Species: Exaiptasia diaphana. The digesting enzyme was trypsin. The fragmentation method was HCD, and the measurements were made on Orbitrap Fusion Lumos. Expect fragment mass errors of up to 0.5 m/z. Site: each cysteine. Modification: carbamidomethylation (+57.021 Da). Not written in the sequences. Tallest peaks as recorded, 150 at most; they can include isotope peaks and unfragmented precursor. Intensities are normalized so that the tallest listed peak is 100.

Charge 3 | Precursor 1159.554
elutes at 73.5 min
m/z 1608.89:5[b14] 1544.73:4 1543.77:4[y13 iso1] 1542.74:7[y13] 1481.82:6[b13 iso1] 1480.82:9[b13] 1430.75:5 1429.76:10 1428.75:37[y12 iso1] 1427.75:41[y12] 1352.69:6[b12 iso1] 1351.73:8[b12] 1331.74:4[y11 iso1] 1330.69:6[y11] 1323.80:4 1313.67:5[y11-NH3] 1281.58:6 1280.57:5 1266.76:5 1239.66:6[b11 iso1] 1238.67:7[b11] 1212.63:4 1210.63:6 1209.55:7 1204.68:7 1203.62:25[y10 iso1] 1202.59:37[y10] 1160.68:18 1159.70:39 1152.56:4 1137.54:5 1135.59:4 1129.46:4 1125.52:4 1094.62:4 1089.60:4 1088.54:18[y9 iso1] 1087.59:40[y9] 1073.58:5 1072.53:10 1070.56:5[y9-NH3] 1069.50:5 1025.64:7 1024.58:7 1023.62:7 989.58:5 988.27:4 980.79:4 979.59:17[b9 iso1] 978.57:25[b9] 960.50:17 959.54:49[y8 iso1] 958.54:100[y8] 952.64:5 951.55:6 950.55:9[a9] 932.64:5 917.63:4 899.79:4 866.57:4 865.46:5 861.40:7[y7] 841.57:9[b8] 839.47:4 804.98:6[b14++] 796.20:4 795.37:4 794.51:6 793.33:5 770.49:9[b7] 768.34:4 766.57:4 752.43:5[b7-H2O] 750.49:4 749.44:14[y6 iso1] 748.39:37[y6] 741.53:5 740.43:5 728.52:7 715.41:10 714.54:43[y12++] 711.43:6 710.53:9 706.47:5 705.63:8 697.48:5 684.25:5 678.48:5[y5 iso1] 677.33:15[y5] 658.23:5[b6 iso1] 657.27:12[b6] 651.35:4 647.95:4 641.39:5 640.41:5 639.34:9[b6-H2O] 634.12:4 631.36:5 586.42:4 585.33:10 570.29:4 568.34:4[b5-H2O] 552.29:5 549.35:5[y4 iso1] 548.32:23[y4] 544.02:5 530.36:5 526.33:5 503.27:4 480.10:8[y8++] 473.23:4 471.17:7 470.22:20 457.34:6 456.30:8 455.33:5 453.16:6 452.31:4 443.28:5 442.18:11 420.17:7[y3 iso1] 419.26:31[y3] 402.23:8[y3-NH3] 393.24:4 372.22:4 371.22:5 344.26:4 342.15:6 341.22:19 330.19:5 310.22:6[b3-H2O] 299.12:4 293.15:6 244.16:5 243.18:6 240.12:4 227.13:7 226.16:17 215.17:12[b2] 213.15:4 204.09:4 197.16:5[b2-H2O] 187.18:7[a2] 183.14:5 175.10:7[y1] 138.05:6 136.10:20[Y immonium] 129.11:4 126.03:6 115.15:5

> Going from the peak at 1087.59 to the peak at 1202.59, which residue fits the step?
A residue mass of 115.03, that of aspartate (D), matches the observed gap of 115.00.

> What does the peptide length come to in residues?
It has 29 residues.

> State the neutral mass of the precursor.
3475.640 Da, found by subtracting 1.00728 from the m/z and multiplying the difference by 3.

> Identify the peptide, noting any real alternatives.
{"ITIEEALAHPYLEQYYDPQDEPIAEEPFR": "99%"}